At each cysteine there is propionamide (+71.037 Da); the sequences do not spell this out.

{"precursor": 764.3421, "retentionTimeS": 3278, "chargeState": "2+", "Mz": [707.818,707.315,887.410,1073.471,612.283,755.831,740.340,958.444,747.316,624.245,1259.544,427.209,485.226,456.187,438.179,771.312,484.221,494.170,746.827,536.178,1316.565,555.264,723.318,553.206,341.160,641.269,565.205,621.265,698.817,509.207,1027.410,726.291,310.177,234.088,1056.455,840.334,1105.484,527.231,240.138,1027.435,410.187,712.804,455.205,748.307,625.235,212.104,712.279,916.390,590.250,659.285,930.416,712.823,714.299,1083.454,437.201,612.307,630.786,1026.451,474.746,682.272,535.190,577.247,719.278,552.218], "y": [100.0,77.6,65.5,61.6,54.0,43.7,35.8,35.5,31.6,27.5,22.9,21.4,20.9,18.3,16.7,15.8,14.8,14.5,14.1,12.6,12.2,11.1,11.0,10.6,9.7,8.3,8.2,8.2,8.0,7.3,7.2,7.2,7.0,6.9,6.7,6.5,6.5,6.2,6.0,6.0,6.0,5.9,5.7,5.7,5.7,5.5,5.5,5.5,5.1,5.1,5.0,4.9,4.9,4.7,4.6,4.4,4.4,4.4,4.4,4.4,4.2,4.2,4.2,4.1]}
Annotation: 212.10: b2, 310.18: y2, 341.16: internal-PGW, 427.21: a4, 437.20: b4-H2O, 438.18: b4-NH3, 455.21: b4, 456.19: internal-PGWD, 484.22: y3, 552.22: b5-H2O, 553.21: b5-NH3, 555.26: y4, 612.28: y5, 621.27: y10-H2O(2+), 624.25: b6-NH3, 641.27: b6, 707.32: y12(2+), 707.82: y12(2+) isotope, 723.32: y6-NH3, 740.34: y6, 755.83: parent-NH3(2+), 771.31: b7-NH3, 887.41: y7, 916.39: b8, 958.44: y8, 1026.45: b10-H2O, 1027.44: b10-NH3, 1056.46: y9-NH3, 1073.47: y9, 1259.54: y10, 1316.57: y11
Match: NPGWDAFQGACYK 99%
Modifications: only the fixed ones | Molecular formula: C69H94N18O20S | Intensity explained: 74% | Bond coverage: 11 of 12

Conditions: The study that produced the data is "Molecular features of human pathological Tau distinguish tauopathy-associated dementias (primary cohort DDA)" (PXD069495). Derived from Homo sapiens. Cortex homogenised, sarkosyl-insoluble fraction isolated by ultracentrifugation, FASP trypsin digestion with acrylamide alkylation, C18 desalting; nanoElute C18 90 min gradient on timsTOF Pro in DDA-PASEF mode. Experimental condition: material: cerebral cortex; clinical group: Alzheimer disease; extract: sarkosyl-insoluble fraction. The proteins underwent trypsin digestion. Measurements were performed with timsTOF Pro as the instrument.